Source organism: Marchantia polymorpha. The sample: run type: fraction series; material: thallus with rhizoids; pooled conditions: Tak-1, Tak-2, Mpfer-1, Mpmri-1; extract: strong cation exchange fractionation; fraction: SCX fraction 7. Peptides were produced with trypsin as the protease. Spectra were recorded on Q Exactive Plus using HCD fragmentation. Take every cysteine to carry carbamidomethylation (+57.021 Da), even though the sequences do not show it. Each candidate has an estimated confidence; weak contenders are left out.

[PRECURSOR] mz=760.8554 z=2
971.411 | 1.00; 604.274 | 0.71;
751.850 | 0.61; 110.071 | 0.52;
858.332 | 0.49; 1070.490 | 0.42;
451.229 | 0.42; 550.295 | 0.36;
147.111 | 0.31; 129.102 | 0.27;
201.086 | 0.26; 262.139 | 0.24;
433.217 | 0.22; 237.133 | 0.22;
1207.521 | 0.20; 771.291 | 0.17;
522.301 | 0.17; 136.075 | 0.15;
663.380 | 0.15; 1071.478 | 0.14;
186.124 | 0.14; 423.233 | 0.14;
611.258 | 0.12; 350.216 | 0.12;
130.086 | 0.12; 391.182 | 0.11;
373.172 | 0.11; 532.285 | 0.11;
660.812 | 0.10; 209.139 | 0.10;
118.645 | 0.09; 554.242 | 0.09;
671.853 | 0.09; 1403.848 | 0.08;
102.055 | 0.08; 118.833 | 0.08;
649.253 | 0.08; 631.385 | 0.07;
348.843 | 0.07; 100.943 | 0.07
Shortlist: {"EAIHVISCGYEDK": "very high"}
PTMs: only the fixed ones
Monoisotopic mass: 1519.6977 Da
Precursor mass error: -1.0 ppm
Backbone bonds with an ion: 11 of 12
Precursor neutral mass: 1519.696 Da
Residues whose order the peaks leave open: E1-A2
Marked peaks:
* 971.411 = y_8
* 604.274 = y_10^2
* 751.850 = precursor-H2O^2
* 110.071 = Imm-H
* 858.332 = y_7
* 1070.490 = y_9
* 451.229 = b_4
* 550.295 = b_5
* 147.111 = y_1
* 129.102 = y_1-H2O
* 201.086 = b_2
* 262.139 = y_2
* 433.217 = b_4-H2O
* 237.133 = int(HV)
* 1207.521 = y_10
* 771.291 = y_6
* 522.301 = a_5
* 136.075 = Imm-Y
* 663.380 = b_6
* 423.233 = a_4
* 611.258 = y_5
* 350.216 = int(IHV)
* 130.086 = y_1-NH3
* 391.182 = y_3
* 373.172 = y_3-H2O
* 532.285 = b_5-H2O
* 660.812 = y_11^2
* 209.139 = int(HV-CO)
* 554.242 = y_4
* 102.055 = a_1